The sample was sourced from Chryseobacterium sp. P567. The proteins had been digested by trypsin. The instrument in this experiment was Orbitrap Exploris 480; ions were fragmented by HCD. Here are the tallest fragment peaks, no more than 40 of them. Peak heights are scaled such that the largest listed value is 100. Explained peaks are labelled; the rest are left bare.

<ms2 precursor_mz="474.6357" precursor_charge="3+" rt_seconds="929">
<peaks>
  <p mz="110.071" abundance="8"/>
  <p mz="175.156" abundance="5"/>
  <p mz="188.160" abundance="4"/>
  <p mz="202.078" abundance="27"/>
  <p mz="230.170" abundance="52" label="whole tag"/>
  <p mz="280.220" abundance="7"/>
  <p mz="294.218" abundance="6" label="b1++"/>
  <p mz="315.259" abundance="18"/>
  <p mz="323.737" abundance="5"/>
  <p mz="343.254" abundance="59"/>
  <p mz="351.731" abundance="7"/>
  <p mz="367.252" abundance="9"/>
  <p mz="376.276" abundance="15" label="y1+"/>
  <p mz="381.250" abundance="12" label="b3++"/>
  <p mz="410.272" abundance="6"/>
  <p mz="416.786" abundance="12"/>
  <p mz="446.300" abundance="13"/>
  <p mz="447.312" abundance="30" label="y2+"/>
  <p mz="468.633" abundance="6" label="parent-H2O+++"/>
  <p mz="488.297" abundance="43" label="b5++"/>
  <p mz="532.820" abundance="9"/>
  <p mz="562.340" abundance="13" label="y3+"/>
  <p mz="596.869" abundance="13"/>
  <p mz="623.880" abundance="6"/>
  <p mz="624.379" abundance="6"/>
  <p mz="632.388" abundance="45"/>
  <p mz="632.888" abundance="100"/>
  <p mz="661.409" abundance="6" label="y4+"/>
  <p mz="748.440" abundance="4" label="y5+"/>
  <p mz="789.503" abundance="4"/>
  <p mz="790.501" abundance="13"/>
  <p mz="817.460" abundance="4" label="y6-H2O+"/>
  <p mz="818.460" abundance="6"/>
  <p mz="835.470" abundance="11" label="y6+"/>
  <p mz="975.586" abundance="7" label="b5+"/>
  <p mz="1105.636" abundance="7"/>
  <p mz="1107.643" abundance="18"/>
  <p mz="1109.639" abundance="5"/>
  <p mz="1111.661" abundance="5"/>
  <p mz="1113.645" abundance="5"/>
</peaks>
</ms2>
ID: [+229.1629]-K[+229.1629]SSVDAK[+229.1629] (0.99)
Molecular formula: C54[13C]12H115N12[15N]3O18
Share of listed intensity explained: 33%
Cleavages seen: 6 of 6
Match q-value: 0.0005